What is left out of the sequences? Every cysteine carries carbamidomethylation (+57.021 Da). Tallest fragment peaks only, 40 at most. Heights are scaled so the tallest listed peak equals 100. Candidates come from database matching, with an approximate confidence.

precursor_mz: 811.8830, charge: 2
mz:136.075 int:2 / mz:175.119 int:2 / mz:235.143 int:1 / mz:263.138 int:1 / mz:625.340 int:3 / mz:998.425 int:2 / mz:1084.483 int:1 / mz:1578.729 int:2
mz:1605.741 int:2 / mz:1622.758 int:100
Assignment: YVTSAPMPEPQAPGR with a sodium ion in place of a proton (+21.982 Da); the site is not settled
Match probability: 40%
Competing matches: -
Measured neutral mass: 1621.751 Da
Identified fragments:
1622.76  precursor
625.34  y6
136.08  Imm-Y
998.43  b9
175.12  y1
235.14  a2
1084.48  y10-NH3
263.14  b2

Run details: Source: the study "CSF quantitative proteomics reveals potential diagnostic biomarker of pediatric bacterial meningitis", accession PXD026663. Sampled organism(s): Homo sapiens. Label-free proteomics of cerebrospinal fluid from children with bacterial meningitis, viral meningitis and non-infected hospital controls. The aim is to find proteins that distinguish bacterial meningitis from the other groups as diagnostic biomarkers. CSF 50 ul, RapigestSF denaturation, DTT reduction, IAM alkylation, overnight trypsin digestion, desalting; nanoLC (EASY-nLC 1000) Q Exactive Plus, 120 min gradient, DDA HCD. Conditions of this sample: material: cerebrospinal fluid. The proteins had been digested by trypsin. Note that fragments of known charge are reported as if singly charged.